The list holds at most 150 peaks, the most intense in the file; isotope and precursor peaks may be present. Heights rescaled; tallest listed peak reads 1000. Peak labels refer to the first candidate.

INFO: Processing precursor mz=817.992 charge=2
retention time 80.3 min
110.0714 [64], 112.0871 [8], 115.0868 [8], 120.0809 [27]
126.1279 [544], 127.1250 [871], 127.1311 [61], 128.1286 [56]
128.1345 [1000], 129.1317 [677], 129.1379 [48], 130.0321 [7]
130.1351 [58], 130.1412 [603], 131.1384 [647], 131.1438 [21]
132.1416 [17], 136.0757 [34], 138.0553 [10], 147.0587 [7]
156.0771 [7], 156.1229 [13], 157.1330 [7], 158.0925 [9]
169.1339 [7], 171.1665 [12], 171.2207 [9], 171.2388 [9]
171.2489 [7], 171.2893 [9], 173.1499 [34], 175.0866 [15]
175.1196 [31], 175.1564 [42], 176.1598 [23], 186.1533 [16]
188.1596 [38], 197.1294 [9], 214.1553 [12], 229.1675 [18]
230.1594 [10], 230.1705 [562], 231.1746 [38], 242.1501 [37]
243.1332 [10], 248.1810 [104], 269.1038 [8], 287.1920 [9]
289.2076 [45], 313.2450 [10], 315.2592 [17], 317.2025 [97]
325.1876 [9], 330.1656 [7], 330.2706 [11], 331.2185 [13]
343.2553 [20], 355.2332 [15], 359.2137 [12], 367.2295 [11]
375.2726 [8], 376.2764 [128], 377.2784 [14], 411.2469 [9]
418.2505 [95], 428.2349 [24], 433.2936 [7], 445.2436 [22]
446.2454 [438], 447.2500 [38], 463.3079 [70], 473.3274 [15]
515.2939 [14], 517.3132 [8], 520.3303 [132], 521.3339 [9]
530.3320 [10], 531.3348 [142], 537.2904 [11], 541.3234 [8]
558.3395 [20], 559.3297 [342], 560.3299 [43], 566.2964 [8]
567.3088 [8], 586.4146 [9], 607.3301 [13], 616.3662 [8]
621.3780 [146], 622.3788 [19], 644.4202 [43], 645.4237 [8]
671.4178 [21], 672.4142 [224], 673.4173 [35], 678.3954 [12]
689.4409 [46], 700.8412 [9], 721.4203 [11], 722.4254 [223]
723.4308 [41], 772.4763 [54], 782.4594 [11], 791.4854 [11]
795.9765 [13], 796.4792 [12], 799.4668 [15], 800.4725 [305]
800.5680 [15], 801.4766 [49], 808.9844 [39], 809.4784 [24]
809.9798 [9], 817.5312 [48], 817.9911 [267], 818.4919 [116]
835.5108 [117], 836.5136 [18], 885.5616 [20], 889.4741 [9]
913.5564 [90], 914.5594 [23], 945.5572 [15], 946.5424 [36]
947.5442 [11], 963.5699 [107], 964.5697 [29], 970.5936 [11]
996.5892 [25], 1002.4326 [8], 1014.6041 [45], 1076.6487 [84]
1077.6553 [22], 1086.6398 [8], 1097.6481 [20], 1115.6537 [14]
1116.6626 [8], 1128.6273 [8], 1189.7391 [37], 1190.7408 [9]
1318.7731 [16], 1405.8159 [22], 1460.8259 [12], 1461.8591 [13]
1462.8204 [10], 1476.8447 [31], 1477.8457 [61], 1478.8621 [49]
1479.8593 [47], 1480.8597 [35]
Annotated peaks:
mz,ion
376.28,y1 +K[TMT6plex]
463.31,y2 +S
520.33,y3 +G
621.38,y4 +T
722.43,y5 +T
835.51,y6 +I
963.57,y7 +Q
1076.65,y8 +I
1189.74,y9 +I
1318.77,y10 +E
317.20,b1 +[TMT6plex]-S
446.25,b2 +E
559.33,b3 +I
672.41,b4 +I
800.47,b5 +Q
913.56,b6 +I
1014.60,b7 +T
1115.65,b8 +T
945.56,y7-H2O
946.54,y7-NH3
428.23,b2-H2O
541.32,b3-H2O
782.46,b5-H2O
996.59,b7-H2O
1097.65,b8-H2O
289.21,a1
531.33,a3
644.42,a4
772.48,a5
885.56,a6
808.98,p-H2O++
817.99,p++
214.16,int(IQ-CO)
242.15,int(IQ)
243.13,int(EI)
355.23,int(IIQ)
230.17,intact tag
126.13,reporter ion
127.13,reporter ion
127.13,reporter ion
128.13,reporter ion
128.13,reporter ion
129.13,reporter ion
129.14,reporter ion
130.14,reporter ion
130.14,reporter ion
131.14,reporter ion
131.14,reporter ion
132.14,reporter ion iso1
231.17,intact tag iso1
377.28,y1 iso1
447.25,b2 iso1
521.33,y3 iso1
560.33,b3 iso1
622.38,y4 iso1
645.42,a4 iso1
673.42,b4 iso1
723.43,y5 iso1
801.48,b5 iso1
818.49,p++ iso1
836.51,y6 iso1
914.56,b6 iso1
947.54,y7-NH3 iso1
964.57,y7 iso1
1077.66,y8 iso1
1116.66,b8 iso1
1190.74,y9 iso1
Rank 1: [TMT6plex]-SEIIQITTGSK[TMT6plex] - 99%
Modified residues: a TMT 6/10/11-plex tag on the N-terminus and a TMT 6/10/11-plex tag on K11
Molecular formula: C66[13C]8H129N15[15N]2O23
Share of listed intensity explained: 85%
Cleavages seen: 10 of 10
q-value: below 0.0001
Taxon: Homo sapiens
Measured neutral mass: 1633.969 Da
Order not shown by the fragments: none

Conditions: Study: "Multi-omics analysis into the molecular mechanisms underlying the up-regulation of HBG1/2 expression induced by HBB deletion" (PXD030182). Derived from Homo sapiens. The sample: strain: HUDEP2; material: cells; mixed conditions: wild type and HBB knockout. Digestion of the proteins employed trypsin. Which instrument and fragmentation? LTQ Orbitrap and HCD.